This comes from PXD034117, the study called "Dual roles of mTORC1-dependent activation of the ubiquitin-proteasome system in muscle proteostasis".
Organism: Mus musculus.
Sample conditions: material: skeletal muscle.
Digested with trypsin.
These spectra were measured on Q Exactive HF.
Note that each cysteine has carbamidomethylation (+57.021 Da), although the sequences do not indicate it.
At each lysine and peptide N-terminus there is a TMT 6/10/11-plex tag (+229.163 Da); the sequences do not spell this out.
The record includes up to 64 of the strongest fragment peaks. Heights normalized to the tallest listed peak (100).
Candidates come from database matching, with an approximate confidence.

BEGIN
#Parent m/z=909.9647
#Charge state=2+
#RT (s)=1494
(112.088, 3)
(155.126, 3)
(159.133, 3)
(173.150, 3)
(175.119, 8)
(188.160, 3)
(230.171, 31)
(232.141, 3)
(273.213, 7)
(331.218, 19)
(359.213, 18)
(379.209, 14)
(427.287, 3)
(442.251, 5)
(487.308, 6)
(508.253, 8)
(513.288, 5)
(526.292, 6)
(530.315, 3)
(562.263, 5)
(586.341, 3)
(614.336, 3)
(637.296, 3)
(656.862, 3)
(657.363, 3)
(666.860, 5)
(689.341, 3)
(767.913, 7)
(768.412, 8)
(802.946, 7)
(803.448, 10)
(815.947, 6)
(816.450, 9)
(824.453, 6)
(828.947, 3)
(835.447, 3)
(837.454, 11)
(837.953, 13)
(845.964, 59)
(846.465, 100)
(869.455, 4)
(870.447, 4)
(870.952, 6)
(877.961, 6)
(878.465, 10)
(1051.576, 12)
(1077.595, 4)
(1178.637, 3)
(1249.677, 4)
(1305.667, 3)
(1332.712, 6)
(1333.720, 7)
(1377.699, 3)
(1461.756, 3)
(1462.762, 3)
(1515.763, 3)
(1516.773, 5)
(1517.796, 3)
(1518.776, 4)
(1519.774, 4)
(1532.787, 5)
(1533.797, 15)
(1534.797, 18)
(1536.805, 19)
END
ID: EM(+15.99)ATM(+15.99)KEEFGR - 0.90
Formula: C71[13C]8H129N17[15N]2O25S2; Protein match: Myosin-7 (Myh7, Q91Z83); Protein's organism: Mus musculus; Order taken from the database: M2-K6
Marked peaks:
230.17 intact tag
331.22 a1
359.21 b1
379.21 y3
878.47 parent-CH4SO^2 isotope
175.12 y1
508.25 y4
877.96 parent-CH4SO^2
442.25 b2-CH4SO
513.29 b3-CH4SO
1249.68 y9-CH4SO
1077.60 y7-CH4SO
112.09 imm. R-NH3
232.14 y2
614.34 b4-CH4SO
1178.64 y8-CH4SO
637.30 y5